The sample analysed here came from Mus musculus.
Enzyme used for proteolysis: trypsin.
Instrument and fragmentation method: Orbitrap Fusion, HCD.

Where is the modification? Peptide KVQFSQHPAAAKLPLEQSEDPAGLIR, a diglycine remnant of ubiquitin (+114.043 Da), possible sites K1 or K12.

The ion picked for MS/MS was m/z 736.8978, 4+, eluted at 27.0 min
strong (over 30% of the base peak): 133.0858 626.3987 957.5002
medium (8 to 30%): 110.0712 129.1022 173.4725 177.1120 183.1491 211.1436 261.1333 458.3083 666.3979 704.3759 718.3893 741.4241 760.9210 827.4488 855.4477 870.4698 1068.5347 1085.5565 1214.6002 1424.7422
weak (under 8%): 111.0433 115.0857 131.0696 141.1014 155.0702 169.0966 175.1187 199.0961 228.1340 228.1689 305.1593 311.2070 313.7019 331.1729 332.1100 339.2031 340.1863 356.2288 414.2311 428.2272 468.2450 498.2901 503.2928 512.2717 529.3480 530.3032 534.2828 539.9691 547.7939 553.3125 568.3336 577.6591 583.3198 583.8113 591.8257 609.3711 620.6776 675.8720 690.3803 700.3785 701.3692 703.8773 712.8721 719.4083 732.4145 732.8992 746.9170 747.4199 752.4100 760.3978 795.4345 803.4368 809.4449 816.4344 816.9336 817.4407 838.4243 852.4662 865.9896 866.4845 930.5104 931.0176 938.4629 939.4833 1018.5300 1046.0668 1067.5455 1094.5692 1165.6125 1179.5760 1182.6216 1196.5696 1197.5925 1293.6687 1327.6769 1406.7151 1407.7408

With the modification at K12, the peptide reads KVQFSQHPAAAK(+114.04)LPLEQSEDPAGLIR. Ion evidence (b6 at 718.3893, b7 at 855.4477 and b11 at 1165.6125) fits K12, not K1.

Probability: 0.99
Annotation: 110.0712 [imm(H)]; 141.1014 [internal PA-CO]; 169.0966 [internal PA]; 175.1187 [y1]; 211.1436 [b2-NH3]; 228.1340 [internal VQ]; 228.1689 [b2]; 313.7019 [y6++]; 332.1100 [internal SED]; 339.2031 [b3-NH3]; 340.1863 [internal PLE]; 356.2288 [b3]; 428.2272 [b7++]; 458.3083 [y4]; 468.2450 [b8-NH3++]; 503.2928 [b4]; 512.2717 [b9++]; 529.3480 [y5]; 534.2828 [y10-H2O++]; 539.9691 [b14+++]; 547.7939 [b10++]; 553.3125 [internal PAAAK(+114.04)]; 577.6591 [b15+++]; 609.3711 [y6-NH3]; 620.6776 [b16+++]; 626.3987 [y6]; 666.3979 [internal PAAAK(+114.04)L]; 700.3785 [b6-H2O]; 701.3692 [b6-NH3]; 704.3759 [b12++]; 712.8721 [y13++]; 718.3893 [b6]; 741.4241 [y7]; 752.4100 [b13-NH3++]; 760.9210 [b13++]; 809.4449 [b14++]; 827.4488 [a7]; 838.4243 [b7-NH3]; 852.4662 [y8-H2O]; 855.4477 [b7]; 865.9896 [b15++]; 866.4845 [b15++ M+1]; 870.4698 [y8]; 930.5104 [b16++]; 931.0176 [b16++ M+1]; 939.4833 [y25+++]; 957.5002 [y9]; 1067.5455 [y10-H2O]; 1068.5347 [y10-NH3]; 1085.5565 [y10]; 1094.5692 [b10]; 1165.6125 [b11]; 1214.6002 [y11]; 1327.6769 [y12]; 1406.7151 [y13-H2O]; 1407.7408 [b12]; 1424.7422 [y13]